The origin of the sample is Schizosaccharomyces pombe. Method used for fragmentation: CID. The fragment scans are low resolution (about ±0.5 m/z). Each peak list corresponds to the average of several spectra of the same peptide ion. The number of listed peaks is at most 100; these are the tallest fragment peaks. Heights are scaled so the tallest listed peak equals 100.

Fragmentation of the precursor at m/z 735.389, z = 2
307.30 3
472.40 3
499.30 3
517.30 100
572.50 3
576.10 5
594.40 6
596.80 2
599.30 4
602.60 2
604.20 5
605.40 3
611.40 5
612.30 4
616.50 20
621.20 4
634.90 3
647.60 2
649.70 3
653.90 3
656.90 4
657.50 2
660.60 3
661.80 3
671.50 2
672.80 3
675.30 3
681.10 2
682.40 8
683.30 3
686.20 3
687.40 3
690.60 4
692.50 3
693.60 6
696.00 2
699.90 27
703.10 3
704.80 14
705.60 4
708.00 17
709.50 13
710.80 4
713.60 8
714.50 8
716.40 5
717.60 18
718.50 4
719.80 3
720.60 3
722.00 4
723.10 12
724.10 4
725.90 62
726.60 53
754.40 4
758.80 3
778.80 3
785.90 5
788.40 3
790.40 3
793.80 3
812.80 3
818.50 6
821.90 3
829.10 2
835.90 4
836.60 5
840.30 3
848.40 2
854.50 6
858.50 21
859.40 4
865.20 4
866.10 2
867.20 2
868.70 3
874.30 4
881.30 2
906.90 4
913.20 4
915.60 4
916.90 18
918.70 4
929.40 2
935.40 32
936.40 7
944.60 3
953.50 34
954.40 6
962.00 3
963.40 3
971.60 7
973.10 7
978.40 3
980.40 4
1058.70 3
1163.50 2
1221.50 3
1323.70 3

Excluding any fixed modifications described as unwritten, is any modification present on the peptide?
Yes, modified as follows: carbamidomethylation on C11.

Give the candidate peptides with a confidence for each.
FTYSIEIVPIC(+57.02)K (confidence 99%)

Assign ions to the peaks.
307.30 is y2, 517.30 is y4, 594.40 is b5-18, 616.50 is y5, 725.90 is parent-18(2+), 854.50 is b7, 858.50 is y7, 859.40 is y7 13C, 953.50 is b8, 954.40 is b8 13C, 971.60 is y8, 1058.70 is y9, 1323.70 is b11

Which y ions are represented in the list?
y2, y4, y5, y7, y8 and y9.

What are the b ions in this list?
b7, b8 and b11.

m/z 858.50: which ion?
m/z 858.50 is identified as y7, representing the last 7 residues (EIVPICK), charge 1+.